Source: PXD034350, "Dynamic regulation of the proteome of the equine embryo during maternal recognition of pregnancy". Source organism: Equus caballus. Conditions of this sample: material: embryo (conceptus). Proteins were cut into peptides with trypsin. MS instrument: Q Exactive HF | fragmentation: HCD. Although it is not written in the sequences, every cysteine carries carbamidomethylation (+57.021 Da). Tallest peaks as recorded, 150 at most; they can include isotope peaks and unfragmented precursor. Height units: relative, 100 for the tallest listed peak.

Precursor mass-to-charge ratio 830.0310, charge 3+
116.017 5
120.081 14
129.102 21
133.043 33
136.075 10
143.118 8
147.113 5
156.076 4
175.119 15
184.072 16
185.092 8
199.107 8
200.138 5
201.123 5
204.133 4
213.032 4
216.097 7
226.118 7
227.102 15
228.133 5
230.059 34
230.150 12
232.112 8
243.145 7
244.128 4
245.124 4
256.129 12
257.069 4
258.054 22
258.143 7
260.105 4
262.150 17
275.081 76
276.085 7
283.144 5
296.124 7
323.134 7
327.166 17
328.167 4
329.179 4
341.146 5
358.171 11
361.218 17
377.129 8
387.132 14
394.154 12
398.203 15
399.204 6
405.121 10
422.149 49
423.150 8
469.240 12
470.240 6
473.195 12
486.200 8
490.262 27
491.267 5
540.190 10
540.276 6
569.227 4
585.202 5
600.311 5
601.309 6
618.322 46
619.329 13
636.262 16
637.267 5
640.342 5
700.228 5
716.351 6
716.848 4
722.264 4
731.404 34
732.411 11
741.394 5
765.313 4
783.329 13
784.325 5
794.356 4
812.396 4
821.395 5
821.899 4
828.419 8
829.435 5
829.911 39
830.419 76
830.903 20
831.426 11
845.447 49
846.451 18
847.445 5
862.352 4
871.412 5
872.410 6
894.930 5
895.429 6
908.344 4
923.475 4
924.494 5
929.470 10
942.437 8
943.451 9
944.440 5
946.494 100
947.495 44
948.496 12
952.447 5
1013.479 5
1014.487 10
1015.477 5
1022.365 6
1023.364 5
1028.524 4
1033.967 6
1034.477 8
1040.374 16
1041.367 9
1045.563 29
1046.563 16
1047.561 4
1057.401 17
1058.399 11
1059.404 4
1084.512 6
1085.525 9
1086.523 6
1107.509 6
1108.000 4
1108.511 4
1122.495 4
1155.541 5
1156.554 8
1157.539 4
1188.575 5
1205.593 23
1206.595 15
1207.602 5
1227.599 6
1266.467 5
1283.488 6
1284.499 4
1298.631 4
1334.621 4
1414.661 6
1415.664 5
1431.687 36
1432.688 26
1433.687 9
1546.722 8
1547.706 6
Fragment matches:
175.12 y1
262.15 y2
361.22 y3
490.26 y4
618.32 y5
731.40 y6
845.45 y7
946.49 y8
1045.56 y9
1205.59 y10
1431.69 y12
716.35 y12++
1546.72 y13
894.93 y15++
952.45 y16++
1033.97 y17++
1107.51 y18++
275.08 b2
422.15 b3
1057.40 b8
1283.49 b10
722.26 b11++
245.12 y2-NH3
600.31 y5-H2O
828.42 y7-NH3
929.47 y8-NH3
1188.58 y10-NH3
1414.66 y12-NH3
257.07 b2-H2O
258.05 b2-NH3
405.12 b3-NH3
1040.37 b8-NH3
1266.47 b10-NH3
133.04 a1
394.15 a3
199.11 int(PE-CO)
200.14 int(NL-CO)
201.12 int(VT)
216.10 int(TN)
227.10 int(PE)
228.13 int(NL)
232.11 int(CV-CO)
243.15 int(NK)
244.13 int(KD)
260.11 int(CV)
329.18 int(TNL)
358.17 int(DNK)
387.13 int(PEC)
473.20 int(DNKD)
486.20 int(PECV)
120.08 imm F
136.08 imm Y
276.09 b2 iso1
423.15 b3 iso1
491.27 y4 iso1
619.33 y5 iso1
716.85 y12++ iso1
732.41 y6 iso1
846.45 y7 iso1
895.43 y15++ iso1
947.50 y8 iso1
948.50 y8 iso2
1034.48 y17++ iso1
1046.56 y9 iso1
1047.56 y9 iso2
1058.40 b8 iso1
1059.40 b8 iso2
1206.60 y10 iso1
1207.60 y10 iso2
1284.50 b10 iso1
1415.66 y12-NH3 iso1
1432.69 y12 iso1
1433.69 y12 iso2
Rank 1: CNFYDNKDPECVTNLQEVSR - 99%
Calculated monoisotopic mass: 2487.0795 Da
Precursor error: -3.3 ppm
Explained intensity: 62%
Cleavages seen: 16 of 19
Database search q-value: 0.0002